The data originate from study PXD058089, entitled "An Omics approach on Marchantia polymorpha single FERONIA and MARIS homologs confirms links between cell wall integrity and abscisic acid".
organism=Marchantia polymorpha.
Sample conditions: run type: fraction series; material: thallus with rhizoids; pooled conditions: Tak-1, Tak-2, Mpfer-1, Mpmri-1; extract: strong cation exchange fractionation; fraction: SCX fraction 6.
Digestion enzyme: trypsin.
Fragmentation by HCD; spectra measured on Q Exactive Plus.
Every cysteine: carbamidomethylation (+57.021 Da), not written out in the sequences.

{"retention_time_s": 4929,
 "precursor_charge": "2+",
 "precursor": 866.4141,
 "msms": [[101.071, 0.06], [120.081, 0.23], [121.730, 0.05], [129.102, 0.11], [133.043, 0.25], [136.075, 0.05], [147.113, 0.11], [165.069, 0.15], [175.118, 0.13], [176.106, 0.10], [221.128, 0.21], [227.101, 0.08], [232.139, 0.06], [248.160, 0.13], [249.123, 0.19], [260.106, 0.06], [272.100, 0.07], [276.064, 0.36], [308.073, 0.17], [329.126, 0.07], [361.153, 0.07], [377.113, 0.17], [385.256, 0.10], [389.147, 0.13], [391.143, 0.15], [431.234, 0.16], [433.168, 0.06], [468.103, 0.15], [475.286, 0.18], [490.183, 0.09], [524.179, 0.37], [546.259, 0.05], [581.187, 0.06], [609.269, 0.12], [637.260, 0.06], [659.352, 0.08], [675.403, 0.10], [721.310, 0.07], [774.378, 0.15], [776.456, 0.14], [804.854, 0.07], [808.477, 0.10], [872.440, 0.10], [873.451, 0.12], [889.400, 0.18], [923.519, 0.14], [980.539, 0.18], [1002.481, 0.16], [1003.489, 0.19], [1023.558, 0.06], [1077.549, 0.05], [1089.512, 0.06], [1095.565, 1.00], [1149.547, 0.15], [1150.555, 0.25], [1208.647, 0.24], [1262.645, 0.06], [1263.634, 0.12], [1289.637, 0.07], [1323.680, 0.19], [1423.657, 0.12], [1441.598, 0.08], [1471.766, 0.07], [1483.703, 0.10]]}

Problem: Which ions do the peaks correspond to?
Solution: 147.113 [y1+], 248.160 [y2+], 475.286 [y4+], 675.403 [y6+], 776.456 [y7+], 923.519 [y8+], 980.539 [y9+], 1095.565 [y10+], 1208.647 [y11+], 1323.680 [y12+], 1483.703 [y13+], 249.123 [b2+], 524.179 [b4+], 637.260 [b5+], 129.102 [y1-H2O+], 1077.549 [y10-H2O+], 391.143 [b3-H2O+], 221.128 [a2+], 609.269 [a5+], 276.064 [internal CD], 377.113 [internal TCD], 389.147 [internal CDI], 120.081 [immonium F], 133.043 [immonium C(cam)]

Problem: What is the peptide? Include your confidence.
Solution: FTCDIN(deam)GFTSINLTK (confidence 99%)

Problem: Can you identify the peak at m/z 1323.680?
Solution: mz=1323.680; ion=y12+; description=the last 12 residues (DINGFTSINLTK), charge 1+

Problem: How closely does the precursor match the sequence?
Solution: The calculated value is m/z 866.4165, and the resulting error is -2.8 ppm.

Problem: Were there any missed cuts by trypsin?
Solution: Missed sites: 0.

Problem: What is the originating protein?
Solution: Adenylosuccinate synthetase, chloroplastic (PURA, A0A176VFQ6), residues 407 to 421.